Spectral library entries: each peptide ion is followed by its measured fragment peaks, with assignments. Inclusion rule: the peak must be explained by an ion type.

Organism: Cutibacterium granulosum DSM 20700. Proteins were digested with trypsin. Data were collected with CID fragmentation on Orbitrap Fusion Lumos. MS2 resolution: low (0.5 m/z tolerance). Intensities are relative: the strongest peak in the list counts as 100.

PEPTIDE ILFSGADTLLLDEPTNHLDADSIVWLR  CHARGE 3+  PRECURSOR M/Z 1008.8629
461.35 21 b4
573.43 27 y4
589.27 31 b6
805.40 21 b8
819.09 65 y14++
874.59 33 y15-H2O++
883.60 60 y15++
918.49 58 b9
933.78 23 y25+++
941.17 100 y16++
997.81 70 y17++
1031.62 35 b10
1054.38 83 y18++
1074.57 26 y9
1218.96 38 y21++
1226.83 22 b23++
1259.89 23 b12
1283.01 56 y23++
1636.85 21 y14
Confidence: confident, 99%